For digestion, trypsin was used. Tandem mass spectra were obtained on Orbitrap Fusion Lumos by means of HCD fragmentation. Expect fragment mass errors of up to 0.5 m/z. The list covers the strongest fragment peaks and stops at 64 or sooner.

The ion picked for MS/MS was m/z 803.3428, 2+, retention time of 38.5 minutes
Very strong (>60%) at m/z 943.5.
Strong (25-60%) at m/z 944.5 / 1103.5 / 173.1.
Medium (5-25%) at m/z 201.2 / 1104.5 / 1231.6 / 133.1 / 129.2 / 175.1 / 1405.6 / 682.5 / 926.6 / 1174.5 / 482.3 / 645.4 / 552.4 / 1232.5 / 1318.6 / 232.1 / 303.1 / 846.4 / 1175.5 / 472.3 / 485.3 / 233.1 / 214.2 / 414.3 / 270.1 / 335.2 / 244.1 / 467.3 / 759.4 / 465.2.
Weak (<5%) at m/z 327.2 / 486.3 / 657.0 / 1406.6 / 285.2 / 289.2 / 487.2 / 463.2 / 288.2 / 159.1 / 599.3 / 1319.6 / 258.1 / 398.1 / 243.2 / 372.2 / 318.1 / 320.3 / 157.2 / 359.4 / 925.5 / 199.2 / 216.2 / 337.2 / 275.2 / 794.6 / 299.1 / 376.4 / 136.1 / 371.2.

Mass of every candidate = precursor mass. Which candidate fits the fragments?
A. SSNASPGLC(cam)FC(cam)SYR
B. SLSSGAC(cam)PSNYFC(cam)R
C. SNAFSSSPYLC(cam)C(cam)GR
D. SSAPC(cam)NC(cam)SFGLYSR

The peptide is SLSSGAC(cam)PSNYFC(cam)R (B). Matched b and y ion counts: 3 for A, 16 for B, 6 for C and 4 for D.

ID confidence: almost certain, 99%
Peak assignments:
y1 +R	175.1
y2 +C(cam)	335.2
y3 +F	482.3
y4 +Y	645.4
y5 +N	759.4
y6 +S	846.4
y7 +P	943.5
y7++	472.3
y8 +C(cam)	1103.5
y8++	552.4
y9 +A	1174.5
y10 +G	1231.6
y11 +S	1318.6
y12 +S	1405.6
b2 +SL	201.2
b3 +S	288.2
y1-H2O	157.2
y2-NH3	318.1
y3-NH3	465.2
y7-H2O	925.5
b5-H2O	414.3
b6-H2O	485.3
a2	173.1
immonium Y	136.1
y7 isotope	944.5
y8 isotope	1104.5
y9 isotope	1175.5
y10 isotope	1232.5
y11 isotope	1319.6
y12 isotope	1406.6